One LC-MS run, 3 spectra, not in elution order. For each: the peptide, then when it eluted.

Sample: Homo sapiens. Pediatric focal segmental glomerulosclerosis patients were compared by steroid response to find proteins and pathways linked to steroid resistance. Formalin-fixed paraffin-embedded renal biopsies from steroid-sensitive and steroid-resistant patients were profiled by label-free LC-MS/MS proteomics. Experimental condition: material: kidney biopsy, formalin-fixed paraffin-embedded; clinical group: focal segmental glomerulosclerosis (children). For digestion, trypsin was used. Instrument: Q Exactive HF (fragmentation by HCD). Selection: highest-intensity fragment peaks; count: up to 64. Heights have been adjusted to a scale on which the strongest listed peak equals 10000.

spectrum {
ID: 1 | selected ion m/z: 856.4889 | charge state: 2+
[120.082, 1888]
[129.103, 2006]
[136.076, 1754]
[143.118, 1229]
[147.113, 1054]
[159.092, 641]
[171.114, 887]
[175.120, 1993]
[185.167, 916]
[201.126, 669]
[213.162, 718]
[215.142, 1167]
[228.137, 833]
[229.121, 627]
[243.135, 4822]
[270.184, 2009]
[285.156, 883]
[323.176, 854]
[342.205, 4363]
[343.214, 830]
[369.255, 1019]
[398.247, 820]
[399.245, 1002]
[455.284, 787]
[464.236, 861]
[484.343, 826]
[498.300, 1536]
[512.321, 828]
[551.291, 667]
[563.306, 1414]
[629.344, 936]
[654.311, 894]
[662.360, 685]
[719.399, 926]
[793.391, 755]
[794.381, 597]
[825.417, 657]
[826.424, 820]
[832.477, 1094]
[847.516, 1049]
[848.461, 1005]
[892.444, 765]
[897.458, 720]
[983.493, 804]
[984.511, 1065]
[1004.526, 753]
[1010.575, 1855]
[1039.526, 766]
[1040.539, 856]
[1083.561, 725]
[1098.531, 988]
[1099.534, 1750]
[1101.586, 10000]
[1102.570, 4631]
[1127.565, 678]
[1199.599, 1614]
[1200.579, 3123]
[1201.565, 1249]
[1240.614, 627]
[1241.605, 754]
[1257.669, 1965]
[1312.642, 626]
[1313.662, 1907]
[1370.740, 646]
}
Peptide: IEVIK[+27.9949]PGDLGVDLTSK (fairly high, 90%)
Fragment matches:
| m/z | ion |
|---|---|
| 1101.586 | y11+ |
| 243.135 | b2+ |
| 342.205 | b3+ |
| 270.184 | int(LGV) |
| 129.103 | y1-H2O+ |
| 1257.669 | y12+ |
| 563.306 | y5+ |
| 215.142 | a2+ |
| 832.477 | y8+ |
| 147.113 | y1+ |
| 629.344 | y12++ |
| 719.399 | y7+ |
| 455.284 | b4+ |
| 1004.526 | y10+ |
| 1083.561 | y11-H2O+ |
| 662.360 | y6+ |
| 551.291 | y11++ |
| 1370.740 | y13+ |
Eluted at 51.0 min

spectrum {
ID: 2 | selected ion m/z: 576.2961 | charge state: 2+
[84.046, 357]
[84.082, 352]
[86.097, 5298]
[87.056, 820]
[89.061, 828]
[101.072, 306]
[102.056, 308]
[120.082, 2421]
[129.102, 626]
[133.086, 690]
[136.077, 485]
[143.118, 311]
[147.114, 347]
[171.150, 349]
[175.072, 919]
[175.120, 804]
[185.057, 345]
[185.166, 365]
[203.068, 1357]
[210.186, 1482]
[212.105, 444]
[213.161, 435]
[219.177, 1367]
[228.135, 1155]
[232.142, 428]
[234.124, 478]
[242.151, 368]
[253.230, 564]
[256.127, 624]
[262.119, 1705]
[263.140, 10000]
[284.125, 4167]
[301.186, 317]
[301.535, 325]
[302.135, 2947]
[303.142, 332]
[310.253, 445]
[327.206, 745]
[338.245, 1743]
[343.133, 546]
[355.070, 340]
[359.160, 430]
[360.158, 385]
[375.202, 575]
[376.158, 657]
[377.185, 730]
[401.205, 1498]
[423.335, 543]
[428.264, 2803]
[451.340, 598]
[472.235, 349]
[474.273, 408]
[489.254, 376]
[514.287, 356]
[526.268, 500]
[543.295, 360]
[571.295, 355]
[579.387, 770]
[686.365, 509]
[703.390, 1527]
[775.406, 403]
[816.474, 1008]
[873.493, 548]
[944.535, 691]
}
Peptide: DSVVLNFNPF (high, 99%)
Fragment matches:
| m/z | ion |
|---|---|
| 263.140 | y2+ |
| 86.097 | L/I immonium |
| 284.125 | b3-H2O+ |
| 302.135 | b3+ |
| 120.082 | F immonium |
| 262.119 | int(NF) |
| 401.205 | b4+ |
| 203.068 | b2+ |
| 228.135 | int(LN) |
| 175.072 | a2+ |
| 87.056 | N immonium |
| 327.206 | int(VLN) |
| 377.185 | y3+ |
| 375.202 | int(LNF) |
| 234.124 | int(NF-CO) |
| 212.105 | int(NP) |
| 213.161 | int(VL) |
| 474.273 | int(VLNF) |
| 775.406 | b7+ |
| 360.158 | y3-NH3+ |
| 185.166 | int(VL-CO) |
| 514.287 | b5+ |
| 185.057 | b2-H2O+ |
Eluted at 69.5 min

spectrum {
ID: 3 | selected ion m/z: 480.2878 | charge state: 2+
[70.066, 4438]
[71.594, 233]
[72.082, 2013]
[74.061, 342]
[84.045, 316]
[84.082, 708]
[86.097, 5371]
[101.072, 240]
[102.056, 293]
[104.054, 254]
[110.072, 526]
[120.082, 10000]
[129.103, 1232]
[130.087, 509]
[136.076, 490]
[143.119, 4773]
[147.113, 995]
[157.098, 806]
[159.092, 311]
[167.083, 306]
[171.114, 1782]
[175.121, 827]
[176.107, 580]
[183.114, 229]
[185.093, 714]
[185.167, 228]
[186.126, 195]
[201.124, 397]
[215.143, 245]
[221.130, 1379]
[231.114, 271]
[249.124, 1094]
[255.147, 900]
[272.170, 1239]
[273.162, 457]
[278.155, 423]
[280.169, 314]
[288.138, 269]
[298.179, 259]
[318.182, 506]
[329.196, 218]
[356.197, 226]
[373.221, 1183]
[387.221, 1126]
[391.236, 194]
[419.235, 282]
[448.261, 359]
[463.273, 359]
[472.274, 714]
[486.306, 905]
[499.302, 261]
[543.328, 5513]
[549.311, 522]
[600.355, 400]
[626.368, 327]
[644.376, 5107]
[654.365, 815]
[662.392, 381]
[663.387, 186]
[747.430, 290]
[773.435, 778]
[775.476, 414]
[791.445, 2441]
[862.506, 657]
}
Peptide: PSLITGIMK (high, 99%)
Fragment matches:
| m/z | ion |
|---|---|
| 86.097 | L/I immonium |
| 644.376 | y6-H2O+ |
| 70.066 | P immonium |
| 129.103 | y1-H2O+ |
| 147.113 | y1+ |
| 157.098 | a2+ |
| 185.093 | b2+ |
| 84.082 | K-NH3 immonium |
| 862.506 | y8+ |
| 549.311 | y5+ |
| 130.087 | y1-NH3+ |
| 278.155 | y2+ |
| 775.476 | y7+ |
| 662.392 | y6+ |
| 448.261 | y4+ |
| 74.061 | T immonium |
| 280.169 | b3-H2O+ |
| 167.083 | b2-H2O+ |
| 298.179 | b3+ |
| 104.054 | M immonium |
| 391.236 | y3+ |
Eluted at 33.0 min